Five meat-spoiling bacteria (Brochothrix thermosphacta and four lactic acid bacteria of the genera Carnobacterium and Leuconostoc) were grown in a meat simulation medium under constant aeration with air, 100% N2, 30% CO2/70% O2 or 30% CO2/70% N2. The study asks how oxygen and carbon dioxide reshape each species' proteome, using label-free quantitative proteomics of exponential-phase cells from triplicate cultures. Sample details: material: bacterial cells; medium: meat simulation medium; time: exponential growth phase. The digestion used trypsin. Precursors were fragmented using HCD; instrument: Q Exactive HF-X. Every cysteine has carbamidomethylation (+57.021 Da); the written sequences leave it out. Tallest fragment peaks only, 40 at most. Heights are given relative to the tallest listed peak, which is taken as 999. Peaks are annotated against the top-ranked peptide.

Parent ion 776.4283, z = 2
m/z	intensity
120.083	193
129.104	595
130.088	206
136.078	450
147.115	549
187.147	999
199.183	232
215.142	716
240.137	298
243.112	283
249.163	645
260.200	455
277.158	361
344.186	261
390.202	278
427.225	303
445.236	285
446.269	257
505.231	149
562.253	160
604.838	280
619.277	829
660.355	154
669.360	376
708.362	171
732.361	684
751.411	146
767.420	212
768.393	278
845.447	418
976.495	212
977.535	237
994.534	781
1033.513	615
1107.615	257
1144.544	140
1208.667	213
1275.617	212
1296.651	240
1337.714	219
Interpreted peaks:
147.115: y1 +K
260.200: y2 +I
446.269: y4 +GE
708.362: y6 +FD
994.534: y9 +GTK
1107.615: y10 +I
1208.667: y11 +T
604.838: y11++
1337.714: y12 +E
669.360: y12++
215.142: b2 +TL
344.186: b3 +E
445.236: b4 +T
129.104: y1-H2O
130.088: y1-NH3
660.355: y12-H2O++
427.225: b4-H2O
1275.617: b12-NH3
187.147: a2
767.420: precursor-H2O++
120.083: imm. F
Putative peptide: TLETIGTKFDGEIK [99%]
Mods: none | Theoretical neutral mass: 1550.8192 Da | Error: +14.7 ppm | Protein: S-adenosylmethionine:tRNA ribosyltransferase-isomerase (queA, A0AAW8RC43) | Residues: 260-273 | Stretches of unproven order: T1-L2, G6-K8, F9-D10, G11-E12